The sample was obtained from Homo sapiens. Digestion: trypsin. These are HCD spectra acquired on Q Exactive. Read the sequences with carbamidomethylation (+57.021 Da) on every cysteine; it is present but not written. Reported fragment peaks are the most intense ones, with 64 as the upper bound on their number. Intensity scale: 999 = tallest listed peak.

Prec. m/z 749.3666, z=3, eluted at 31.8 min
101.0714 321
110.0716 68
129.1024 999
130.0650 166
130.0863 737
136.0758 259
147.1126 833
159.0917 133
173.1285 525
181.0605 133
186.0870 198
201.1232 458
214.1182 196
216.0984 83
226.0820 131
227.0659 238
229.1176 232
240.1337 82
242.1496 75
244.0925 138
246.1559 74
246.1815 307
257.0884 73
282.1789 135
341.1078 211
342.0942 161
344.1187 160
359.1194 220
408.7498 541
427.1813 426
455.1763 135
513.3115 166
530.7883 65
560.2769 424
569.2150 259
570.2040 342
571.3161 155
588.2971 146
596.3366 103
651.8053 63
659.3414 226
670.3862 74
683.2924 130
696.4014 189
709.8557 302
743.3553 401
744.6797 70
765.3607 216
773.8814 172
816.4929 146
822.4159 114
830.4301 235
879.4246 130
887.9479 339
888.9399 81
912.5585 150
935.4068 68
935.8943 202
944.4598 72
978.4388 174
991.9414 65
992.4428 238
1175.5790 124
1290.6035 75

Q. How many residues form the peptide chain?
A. 19 amino acid residues.

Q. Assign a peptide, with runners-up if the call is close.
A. QDDIDLQKDDEDTREALVK (confident, 99%)

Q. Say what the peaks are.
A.
- 101.0714: a1
- 129.1024: y1-H2O
- 130.0863: y1-NH3
- 147.1126: y1
- 201.1232: int DI-CO
- 216.0984: a2
- 226.0820: b2-H2O
- 227.0659: b2-NH3
- 229.1176: int DI
- 242.1496: int LQ
- 244.0925: b2
- 246.1815: y2
- 341.1078: b3-H2O
- 342.0942: b3-NH3
- 359.1194: b3
- 408.7498: y7 2+
- 455.1763: b4-NH3
- 530.7883: y9 2+
- 569.2150: b5-H2O
- 570.2040: b5-NH3
- 588.2971: y10 2+
- 683.2924: b6-NH3
- 709.8557: y12 2+
- 743.3553: precursor-H2O 3+
- 773.8814: y13 2+
- 816.4929: y7
- 830.4301: y14 2+
- 879.4246: y15-NH3 2+
- 887.9479: y15 2+
- 935.4068: b16-H2O 2+
- 935.8943: b16-NH3 2+
- 991.9414: b17-H2O 2+
- 992.4428: b17-NH3 2+
- 1175.5790: y10
- 1290.6035: y11

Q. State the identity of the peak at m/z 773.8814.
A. The identity of the m/z 773.8814 peak is y13 2+: the last 13 residues (QKDDEDTREALVK), charge 2+.